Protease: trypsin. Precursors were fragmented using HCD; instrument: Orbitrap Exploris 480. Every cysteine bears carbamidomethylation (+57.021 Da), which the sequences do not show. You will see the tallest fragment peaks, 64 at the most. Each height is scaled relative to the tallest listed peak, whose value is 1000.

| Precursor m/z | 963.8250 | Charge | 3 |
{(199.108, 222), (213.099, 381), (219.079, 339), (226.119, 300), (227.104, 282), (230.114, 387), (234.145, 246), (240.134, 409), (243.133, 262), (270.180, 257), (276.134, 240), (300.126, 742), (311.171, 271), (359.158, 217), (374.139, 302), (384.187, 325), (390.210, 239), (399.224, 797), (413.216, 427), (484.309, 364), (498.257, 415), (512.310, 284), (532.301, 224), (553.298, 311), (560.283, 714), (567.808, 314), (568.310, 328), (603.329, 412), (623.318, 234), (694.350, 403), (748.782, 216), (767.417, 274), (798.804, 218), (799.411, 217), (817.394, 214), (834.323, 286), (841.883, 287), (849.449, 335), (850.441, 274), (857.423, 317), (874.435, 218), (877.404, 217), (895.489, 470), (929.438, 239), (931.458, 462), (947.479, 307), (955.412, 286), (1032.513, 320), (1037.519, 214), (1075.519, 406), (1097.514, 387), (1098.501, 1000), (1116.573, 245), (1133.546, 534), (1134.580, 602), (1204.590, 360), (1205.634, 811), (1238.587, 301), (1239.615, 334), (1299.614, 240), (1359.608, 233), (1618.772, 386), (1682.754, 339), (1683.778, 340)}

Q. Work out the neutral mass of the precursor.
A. 2888.453 Da [(m/z − 1.00728) × 3].

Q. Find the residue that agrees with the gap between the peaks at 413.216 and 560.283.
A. The residue mass of phenylalanine (F) is 147.068, which matches the gap of 147.067.

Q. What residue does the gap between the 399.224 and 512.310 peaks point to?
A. Gap of 113.086 observed, consistent with residue mass 113.084 for leucine or isoleucine (L/I).

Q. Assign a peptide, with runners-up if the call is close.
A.
  LGVELPSAGAPAAAYVM[+15.9949]AATTGNTVFLSGH (prob. 90%)

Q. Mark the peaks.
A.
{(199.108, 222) [none], (213.099, 381) [y2], (219.079, 339) [none], (226.119, 300) [int. GAP], (227.104, 282) [none], (230.114, 387) [none], (234.145, 246) [none], (240.134, 409) [int. APA], (243.133, 262) [none], (270.180, 257) [b3], (276.134, 240) [none], (300.126, 742) [y3], (311.171, 271) [int. APAA], (359.158, 217) [none], (374.139, 302) [none], (384.187, 325) [int. PSAGA], (390.210, 239) [none], (399.224, 797) [b4], (413.216, 427) [y4], (484.309, 364) [a5], (498.257, 415) [none], (512.310, 284) [b5], (532.301, 224) [none], (553.298, 311) [none], (560.283, 714) [y5], (567.808, 314) [none], (568.310, 328) [none], (603.329, 412) [none], (623.318, 234) [none], (694.350, 403) [none], (748.782, 216) [none], (767.417, 274) [b8], (798.804, 218) [none], (799.411, 217) [none], (817.394, 214) [none], (834.323, 286) [none], (841.883, 287) [none], (849.449, 335) [none], (850.441, 274) [none], (857.423, 317) [y8-NH3], (874.435, 218) [y8], (877.404, 217) [none], (895.489, 470) [b10], (929.438, 239) [none], (931.458, 462) [y9], (947.479, 307) [none], (955.412, 286) [none], (1032.513, 320) [y10], (1037.519, 214) [none], (1075.519, 406) [none], (1097.514, 387) [y23++], (1098.501, 1000) [none], (1116.573, 245) [none], (1133.546, 534) [y11], (1134.580, 602) [none], (1204.590, 360) [y12], (1205.634, 811) [b14], (1238.587, 301) [none], (1239.615, 334) [none], (1299.614, 240) [none], (1359.608, 233) [none], (1618.772, 386) [none], (1682.754, 339) [none], (1683.778, 340) [none]}

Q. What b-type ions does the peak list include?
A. b3, b4, b5, b8, b10 and b14.